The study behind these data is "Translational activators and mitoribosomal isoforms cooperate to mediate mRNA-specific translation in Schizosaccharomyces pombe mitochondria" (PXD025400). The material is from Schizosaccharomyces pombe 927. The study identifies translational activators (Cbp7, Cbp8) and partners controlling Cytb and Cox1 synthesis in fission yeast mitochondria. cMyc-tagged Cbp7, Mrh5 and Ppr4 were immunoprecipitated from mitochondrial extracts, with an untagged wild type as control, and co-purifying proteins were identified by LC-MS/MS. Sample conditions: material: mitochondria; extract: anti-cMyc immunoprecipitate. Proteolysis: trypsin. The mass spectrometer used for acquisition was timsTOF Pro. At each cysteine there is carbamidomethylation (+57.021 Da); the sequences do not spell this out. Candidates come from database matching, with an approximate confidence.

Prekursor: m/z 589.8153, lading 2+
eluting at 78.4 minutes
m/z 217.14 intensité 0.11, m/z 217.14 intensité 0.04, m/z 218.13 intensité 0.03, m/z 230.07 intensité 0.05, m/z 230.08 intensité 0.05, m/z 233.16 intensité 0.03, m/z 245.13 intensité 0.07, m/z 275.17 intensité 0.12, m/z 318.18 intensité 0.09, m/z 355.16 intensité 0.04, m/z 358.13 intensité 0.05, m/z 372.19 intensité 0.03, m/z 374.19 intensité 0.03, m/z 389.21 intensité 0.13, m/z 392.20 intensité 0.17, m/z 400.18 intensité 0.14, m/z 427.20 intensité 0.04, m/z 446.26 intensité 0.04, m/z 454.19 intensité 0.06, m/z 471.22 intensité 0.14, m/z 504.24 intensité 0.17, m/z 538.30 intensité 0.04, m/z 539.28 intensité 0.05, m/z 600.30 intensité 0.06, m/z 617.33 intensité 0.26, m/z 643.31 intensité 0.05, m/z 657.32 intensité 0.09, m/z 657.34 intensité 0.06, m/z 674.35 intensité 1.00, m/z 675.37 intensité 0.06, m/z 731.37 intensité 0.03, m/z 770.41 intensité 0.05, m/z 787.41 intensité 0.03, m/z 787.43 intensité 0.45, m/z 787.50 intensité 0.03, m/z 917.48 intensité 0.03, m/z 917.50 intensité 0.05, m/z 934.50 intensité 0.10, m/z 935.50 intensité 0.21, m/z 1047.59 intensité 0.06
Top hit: MLFLGLDNAGK, probability 0.99
Modifications: none | Theoretical neutral mass: 1177.6165 Da | Protein: Small COPII coat GTPase sar1 (sar1, Q01475) | Protein's organism: Schizosaccharomyces pombe | Precursor neutral mass: 1177.616 Da
What each peak is: 217.14 a2 | 230.08 DN internal | 245.13 b2 | 275.17 y3 | 372.19 y4-NH3 | 374.19 b3-H2O | 389.21 y4 | 392.20 b3 | 400.18 GLDN internal | 504.24 y5 | 600.30 y6-NH3 | 617.33 y6 | 657.32 y7-NH3 | 674.35 y7 | 770.41 y8-NH3 | 787.43 y8 | 917.48 y9-NH3 | 934.50 y9 | 1047.59 y10